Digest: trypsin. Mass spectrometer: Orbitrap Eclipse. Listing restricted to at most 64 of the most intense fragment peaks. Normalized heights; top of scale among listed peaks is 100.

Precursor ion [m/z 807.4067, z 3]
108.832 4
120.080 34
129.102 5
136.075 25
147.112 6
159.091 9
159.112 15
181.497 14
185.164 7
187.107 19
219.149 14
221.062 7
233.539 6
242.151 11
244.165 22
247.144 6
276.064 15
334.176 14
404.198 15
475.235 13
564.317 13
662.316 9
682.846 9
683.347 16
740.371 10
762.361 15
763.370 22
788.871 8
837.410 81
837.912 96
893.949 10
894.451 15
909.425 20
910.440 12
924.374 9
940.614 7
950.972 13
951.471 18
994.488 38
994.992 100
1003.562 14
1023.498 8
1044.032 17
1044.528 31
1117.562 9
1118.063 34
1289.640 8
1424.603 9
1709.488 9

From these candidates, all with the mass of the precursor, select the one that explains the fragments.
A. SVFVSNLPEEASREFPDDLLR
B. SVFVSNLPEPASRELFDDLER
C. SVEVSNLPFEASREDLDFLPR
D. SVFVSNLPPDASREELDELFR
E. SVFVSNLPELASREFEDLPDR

Candidate D: SVFVSNLPPDASREELDELFR. Matched b and y ion counts: 9 for A, 9 for B, 2 for C, 12 for D and 9 for E.

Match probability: 99%
Fragment matches: {"y4": 564.317, "y11(2+)": 682.846, "y12(2+)": 740.371, "y13(2+)": 788.871, "y14(2+)": 837.410, "y15(2+)": 893.949, "y16(2+)": 950.972, "y17(2+)": 994.488, "y18(2+)": 1044.032, "y19(2+)": 1117.562, "b2": 187.107, "b3": 334.176, "y5-NH3": 662.316, "a2": 159.112, "imm F": 120.080, "y14(2+) M+1": 837.912, "y15(2+) M+1": 894.451, "y16(2+) M+1": 951.471, "y18(2+) M+1": 1044.528}
Probable co-eluting peptide: LQQENDETYC(cam)DLFTWAC(cam)PK, charge 3, m/z 806.68; its peaks: y1 147.112, b2 242.151, y2 244.165, y3 404.198, y4 475.235, y6 762.361, y7 909.425